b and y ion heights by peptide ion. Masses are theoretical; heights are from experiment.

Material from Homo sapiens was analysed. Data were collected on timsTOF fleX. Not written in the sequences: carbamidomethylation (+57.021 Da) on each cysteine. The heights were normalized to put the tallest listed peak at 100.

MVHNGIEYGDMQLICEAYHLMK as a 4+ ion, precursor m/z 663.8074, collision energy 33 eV
• 539.240, 71 b5
• 624.263, 33 b11 2+
• 781.366, 24 b7
• 854.896, 100 y14 2+
• 891.439, 13 y7
• 936.428, 47 y15 2+
• 944.429, 24 b8
• 1000.949, 43 y16 2+
• 1051.470, 16 y8
• 1116.478, 13 b10
• 1164.554, 11 y9
• 1277.638, 53 y10

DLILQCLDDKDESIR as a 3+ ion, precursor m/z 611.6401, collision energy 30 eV
• 746.359, 16 y12 2+
• 802.901, 100 y13 2+
• 862.427, 16 y7
• 977.453, 16 y8
• 1090.537, 30 y9

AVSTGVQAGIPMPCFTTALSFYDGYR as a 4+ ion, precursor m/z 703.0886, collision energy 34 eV
• 771.400, 64 b9
• 884.484, 59 b10
• 907.394, 100 y7
• 963.432, 72 y16 2+
• 1019.974, 84 y17 2+
• 1020.479, 33 y8

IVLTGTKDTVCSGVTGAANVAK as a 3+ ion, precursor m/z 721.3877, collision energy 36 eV
• 725.354, 8 y15 2+
• 731.405, 32 y8
• 830.473, 7 y9
• 868.436, 7 y18 2+
• 887.495, 8 y10
• 918.960, 32 y19 2+
• 929.530, 6 b9
• 973.007, 36 b20 2+
• 974.527, 61 y11
• 975.502, 100 y20 2+
• 1025.036, 26 y21 2+
• 1028.599, 22 b10
• 1134.557, 27 y12

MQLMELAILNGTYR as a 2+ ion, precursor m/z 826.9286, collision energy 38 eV
• 439.230, 15 y3
• 817.395, 49 b7
• 836.462, 34 y7
• 907.500, 68 y8
• 930.479, 38 b8
• 1020.584, 43 y9
• 1043.563, 21 b9
• 1149.626, 100 y10

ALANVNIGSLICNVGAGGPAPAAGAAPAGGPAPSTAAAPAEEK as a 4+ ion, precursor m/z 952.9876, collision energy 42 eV
• 832.418, 40 y19 2+
• 887.447, 100 y9
• 953.541, 33 b10
• 974.479, 38 y10
• 980.492, 83 y23 2+
• 1064.537, 71 y25 2+
• 1066.625, 76 b11
• 1071.532, 26 y11
• 1121.559, 83 y27 2+
• 1353.664, 35 y15

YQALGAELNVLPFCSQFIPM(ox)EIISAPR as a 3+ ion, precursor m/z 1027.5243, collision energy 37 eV
• 846.436, 4 b8
• 906.445, 16 y15 2+
• 932.487, 17 y8
• 954.971, 96 y16 2+
• 960.479, 22 b9
• 1011.513, 30 y17 2+
• 1029.540, 100 y9
• 1059.547, 60 b10
• 1061.047, 16 y18 2+
• 1142.624, 22 y10
• 1172.631, 21 b11
• 1269.684, 25 b12

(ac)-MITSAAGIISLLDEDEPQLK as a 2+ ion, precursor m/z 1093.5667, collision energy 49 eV
• 674.318, 29 b7
• 858.420, 46 y7
• 900.486, 11 b9
• 973.447, 26 y8
• 987.518, 39 b10
• 1086.531, 29 y9
• 1100.602, 11 b11
• 1399.731, 100 y12

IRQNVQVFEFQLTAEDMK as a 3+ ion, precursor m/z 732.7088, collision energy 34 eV
• 593.260, 12 y5
• 694.308, 35 y6
• 793.382, 31 y13 2+
• 838.489, 46 b7
• 935.450, 100 y8
• 959.987, 74 b16 2+
• 985.558, 31 b8
• 1082.519, 36 y9
• 1114.600, 65 b9
• 1358.630, 33 y11

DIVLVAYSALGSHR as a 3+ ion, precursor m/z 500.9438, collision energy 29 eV
• 540.339, 33 b5
• 640.353, 45 y6
• 890.448, 99 y8
• 961.485, 100 y9
• 1060.553, 24 y10